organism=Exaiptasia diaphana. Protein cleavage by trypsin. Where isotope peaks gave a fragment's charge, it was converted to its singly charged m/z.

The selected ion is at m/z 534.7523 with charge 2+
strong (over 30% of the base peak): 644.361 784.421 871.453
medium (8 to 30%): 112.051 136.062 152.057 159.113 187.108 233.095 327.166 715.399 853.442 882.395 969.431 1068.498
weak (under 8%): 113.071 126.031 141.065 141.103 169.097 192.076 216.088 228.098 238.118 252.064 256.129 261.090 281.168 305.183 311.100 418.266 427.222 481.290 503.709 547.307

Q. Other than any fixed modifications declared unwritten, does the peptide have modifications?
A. Yes, record phosphorylation on S3.

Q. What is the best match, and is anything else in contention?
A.
- VSS(ph)APELGTK | 99%

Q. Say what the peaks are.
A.
871.453 → y9-H3PO4
644.361 → y6
784.421 → y8-H3PO4
187.108 → b2
159.113 → a2
715.399 → y7
882.395 → y8
969.431 → y9
1068.498 → parent
327.166 → b4-H3PO4
169.097 → b2-H2O
305.183 → y3
418.266 → y4
547.307 → y5
256.129 → b3-H3PO4